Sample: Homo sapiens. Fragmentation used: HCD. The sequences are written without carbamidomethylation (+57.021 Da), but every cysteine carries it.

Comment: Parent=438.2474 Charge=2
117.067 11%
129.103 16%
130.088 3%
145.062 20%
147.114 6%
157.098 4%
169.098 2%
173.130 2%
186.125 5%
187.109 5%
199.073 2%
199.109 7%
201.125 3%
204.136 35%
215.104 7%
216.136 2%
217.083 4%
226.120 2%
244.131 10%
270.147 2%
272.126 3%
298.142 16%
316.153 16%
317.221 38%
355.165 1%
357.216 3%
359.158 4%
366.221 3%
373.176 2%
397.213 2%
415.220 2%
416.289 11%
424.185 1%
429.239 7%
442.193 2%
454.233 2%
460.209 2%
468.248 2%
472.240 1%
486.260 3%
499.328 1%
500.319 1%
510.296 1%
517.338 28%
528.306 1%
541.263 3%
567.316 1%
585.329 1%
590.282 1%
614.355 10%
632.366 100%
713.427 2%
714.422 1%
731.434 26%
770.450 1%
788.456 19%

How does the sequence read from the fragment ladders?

The neutral mass of the precursor (m/z 438.2474, 2+) is 874.480 Da.

Starting from water plus a proton (19.018), the y series reads from the C-terminus:
y1 147.114: +128.096 = K
y2 204.136: +57.022 = G
y3 317.221: +113.085 = L/I
y4 416.289: +99.068 = V
y5 517.338: +101.049 = T
y6 632.366: +115.028 = D
y7 731.434: +99.068 = V
y8 788.456: +57.022 = G
What remains between the final y ion and the whole peptide (MH+)? 87.03 = S

We read the b series from the N-terminus, starting from a proton (1.007):
b2 145.062: +144.055 = maybe G + S; order not shown
b3 244.131: +99.069 = V
b4 359.158: +115.027 = D
b5 460.209: +101.051 = T

Answer: the peptide is SGVDTVLGK, with calculated mass 874.476 Da. These steps cannot tell L from I.

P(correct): 0.99
Interpreted peaks: 117.067 a2, 129.103 y1-H2O, 130.088 y1-NH3, 145.062 b2, 147.114 y1, 157.098 int GV, 173.130 int TV-CO, 186.125 y2-H2O, 187.109 y2-NH3, 199.073 int DT-H2O, 201.125 int TV, 204.136 y2, 215.104 int VD, 216.136 a3, 217.083 int DT, 226.120 b3-H2O, 244.131 b3, 272.126 int GVD, 298.142 int VDT-H2O, 316.153 int VDT, 317.221 y3, 357.216 y7-H2O^2+, 359.158 b4, 366.221 y7^2+, 373.176 int GVDT, 415.220 int VDTV, 416.289 y4, 429.239 parent-H2O^2+, 442.193 b5-H2O, 460.209 b5, 499.328 y5-H2O, 517.338 y5, 541.263 b6-H2O, 614.355 y6-H2O, 632.366 y6, 713.427 y7-H2O, 731.434 y7, 770.450 y8-H2O, 788.456 y8